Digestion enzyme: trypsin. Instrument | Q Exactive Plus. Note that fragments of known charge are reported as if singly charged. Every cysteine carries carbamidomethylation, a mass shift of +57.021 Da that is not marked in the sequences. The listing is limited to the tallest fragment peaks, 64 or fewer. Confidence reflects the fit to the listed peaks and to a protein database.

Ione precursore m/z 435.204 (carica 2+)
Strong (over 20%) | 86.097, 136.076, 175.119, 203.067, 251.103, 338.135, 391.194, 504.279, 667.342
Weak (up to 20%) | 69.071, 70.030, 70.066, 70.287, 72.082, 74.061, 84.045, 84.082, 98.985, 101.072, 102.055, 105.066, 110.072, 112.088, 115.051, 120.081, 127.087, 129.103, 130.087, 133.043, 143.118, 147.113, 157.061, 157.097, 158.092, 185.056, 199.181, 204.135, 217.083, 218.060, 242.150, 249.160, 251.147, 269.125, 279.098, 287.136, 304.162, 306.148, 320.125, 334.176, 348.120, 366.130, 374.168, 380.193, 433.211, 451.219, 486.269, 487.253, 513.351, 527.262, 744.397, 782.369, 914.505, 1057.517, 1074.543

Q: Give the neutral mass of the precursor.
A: 868.393 Da, the result of (m/z minus 1.00728) times 2.

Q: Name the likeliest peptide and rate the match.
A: SDYLTDR [confident, 99%]

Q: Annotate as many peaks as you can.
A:
y4	504.279
imm(L/I)	86.097
imm(Y)	136.076
y3	391.194
y5	667.342
b2	203.067
a3	338.135
y1	175.119
int. DY-CO	251.103
y6	782.369
b3	366.130
int. DY	279.098
y3-NH3	374.168
y4-NH3	487.253
b2-H2O	185.056
y4-H2O	486.269
imm(T)	74.061
b3-H2O	348.120
imm(R-NH3)	112.088
int. TD	217.083
y1-NH3	158.092
y5++	334.176

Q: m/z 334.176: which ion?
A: m/z 334.176 = y5++; the last 5 residues (YLTDR), charge 2+.